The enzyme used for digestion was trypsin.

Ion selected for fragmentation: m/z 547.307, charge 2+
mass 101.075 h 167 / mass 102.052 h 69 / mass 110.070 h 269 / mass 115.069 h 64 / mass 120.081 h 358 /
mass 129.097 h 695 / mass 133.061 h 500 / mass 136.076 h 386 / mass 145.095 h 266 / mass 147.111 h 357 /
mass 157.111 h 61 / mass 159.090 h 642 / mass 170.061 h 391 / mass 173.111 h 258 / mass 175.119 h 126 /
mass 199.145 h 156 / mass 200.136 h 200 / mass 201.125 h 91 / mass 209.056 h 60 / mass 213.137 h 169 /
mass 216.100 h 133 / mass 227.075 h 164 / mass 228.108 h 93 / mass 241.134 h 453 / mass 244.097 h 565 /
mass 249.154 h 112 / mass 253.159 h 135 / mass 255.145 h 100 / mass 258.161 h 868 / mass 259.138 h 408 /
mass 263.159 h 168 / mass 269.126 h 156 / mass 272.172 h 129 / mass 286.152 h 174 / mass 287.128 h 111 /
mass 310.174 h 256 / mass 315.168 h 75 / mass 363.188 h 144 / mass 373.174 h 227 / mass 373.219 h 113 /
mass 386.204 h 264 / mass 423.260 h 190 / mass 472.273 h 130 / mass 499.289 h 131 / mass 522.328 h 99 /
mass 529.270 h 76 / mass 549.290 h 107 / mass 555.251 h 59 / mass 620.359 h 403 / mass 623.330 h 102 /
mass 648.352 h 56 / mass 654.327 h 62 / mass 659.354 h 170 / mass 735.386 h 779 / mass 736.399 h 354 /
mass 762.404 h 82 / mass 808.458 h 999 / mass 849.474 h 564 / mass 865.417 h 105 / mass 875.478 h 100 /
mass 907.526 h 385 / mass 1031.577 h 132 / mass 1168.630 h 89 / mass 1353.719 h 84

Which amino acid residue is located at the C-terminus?
It is lysine (K).

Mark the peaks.
- y1, 147.111
- y2, 310.174
- y3, 423.260
- y4, 522.328
- y7, 808.458
- y8, 907.526
- b2, 286.152
- y4-NH3(2+), 253.159
- b5-NH3, 555.251
- b6-NH3, 654.327
- a2, 258.161
- SQV internal, 315.168
- VASQ internal, 386.204
- Y immonium, 136.076
- W immonium, 159.090

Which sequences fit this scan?
1. WVASQVLYK, 0.99

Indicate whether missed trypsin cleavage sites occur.
No missed sites.